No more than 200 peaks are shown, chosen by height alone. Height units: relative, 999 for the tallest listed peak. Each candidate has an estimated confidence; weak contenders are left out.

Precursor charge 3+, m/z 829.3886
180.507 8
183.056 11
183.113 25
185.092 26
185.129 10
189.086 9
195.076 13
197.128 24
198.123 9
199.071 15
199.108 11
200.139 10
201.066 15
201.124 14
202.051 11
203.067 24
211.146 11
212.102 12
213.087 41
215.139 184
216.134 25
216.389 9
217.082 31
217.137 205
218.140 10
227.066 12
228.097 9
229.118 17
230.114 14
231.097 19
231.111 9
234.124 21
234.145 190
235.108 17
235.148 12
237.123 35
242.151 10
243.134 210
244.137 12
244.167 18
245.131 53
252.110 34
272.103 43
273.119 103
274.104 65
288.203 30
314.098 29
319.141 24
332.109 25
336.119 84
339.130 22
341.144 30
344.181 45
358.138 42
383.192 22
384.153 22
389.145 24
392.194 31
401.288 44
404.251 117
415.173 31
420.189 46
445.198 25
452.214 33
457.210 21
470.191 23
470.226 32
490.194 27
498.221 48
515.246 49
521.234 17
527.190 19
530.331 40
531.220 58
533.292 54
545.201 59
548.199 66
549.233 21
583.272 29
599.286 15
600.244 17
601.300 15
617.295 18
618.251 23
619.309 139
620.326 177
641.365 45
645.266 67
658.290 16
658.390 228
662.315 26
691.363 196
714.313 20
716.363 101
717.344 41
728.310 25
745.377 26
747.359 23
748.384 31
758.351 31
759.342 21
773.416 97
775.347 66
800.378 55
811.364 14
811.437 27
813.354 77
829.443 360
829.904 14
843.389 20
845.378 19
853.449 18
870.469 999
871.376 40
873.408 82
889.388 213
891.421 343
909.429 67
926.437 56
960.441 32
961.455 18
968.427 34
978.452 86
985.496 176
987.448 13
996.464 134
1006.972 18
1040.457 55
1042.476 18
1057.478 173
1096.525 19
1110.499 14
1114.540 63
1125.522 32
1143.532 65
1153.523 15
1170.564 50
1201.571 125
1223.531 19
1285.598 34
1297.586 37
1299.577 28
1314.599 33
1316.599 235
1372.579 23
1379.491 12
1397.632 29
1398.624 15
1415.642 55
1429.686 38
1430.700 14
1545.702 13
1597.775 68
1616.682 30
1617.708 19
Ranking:
  MLTEYHNPAIDSEDPDQELIR | near certain
Mods: none
Precursor mass error: +0.3 ppm
Intensity explained: 49%
Bonds covered: 14 of 20
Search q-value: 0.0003
Protein: Inclusion body clearance protein IML2 (IML2, P47031)
Order not shown by the fragments: M1-L2, T3-H6, P8-A9, I20-R21
Peaks accounted for: 870.469 -> y7; 1316.599 -> y11; 658.390 -> y5; 889.388 -> b7; 243.134 -> int EL; 217.137 -> a2; 215.139 -> int LT; 985.496 -> y8; 1057.478 -> b9; 1201.571 -> y10; 773.416 -> y6; 1597.775 -> y14; 775.347 -> b6; 1114.540 -> y9; 531.220 -> int TEYH; 1040.457 -> b9-NH3; 245.131 -> b2; 1170.564 -> b10; 344.181 -> int LTE; 641.365 -> y5-NH3; 401.288 -> y3; 213.087 -> int DP; 871.376 -> b7-H2O; 530.331 -> y4; 1429.686 -> y12; 252.110 -> int HN; 1285.598 -> b11; 968.427 -> b8-H2O; 217.082 -> int SE; 415.173 -> int YHN; 288.203 -> y2; 341.144 -> int PDQ; 1616.682 -> b14; 314.098 -> int DSE-H2O; 583.272 -> int PDQEL; 1299.577 -> y11-NH3; 185.092 -> int DP-CO; 332.109 -> int DSE; 445.198 -> b7++; 197.128 -> int LT-H2O; 203.067 -> int DS; 470.191 -> int PDQE; 457.210 -> b4-H2O; 231.097 -> int TE; 1096.525 -> y9-H2O; 853.449 -> y7-NH3; 229.118 -> int ID; 199.071 -> int SE-H2O; 201.124 -> int ID-CO; 1430.700 -> y12 iso1; 244.137 -> int EL iso1; 212.102 -> int NP; 218.140 -> a2 iso1; 185.129 -> int AI; 189.086 -> int SE-CO

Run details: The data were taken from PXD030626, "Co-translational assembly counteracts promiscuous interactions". Sample: Saccharomyces cerevisiae. Proteins were proteolysed with trypsin. The mass spectrometer used for acquisition was Orbitrap Fusion Lumos. Note that fragments of known charge are reported as if singly charged.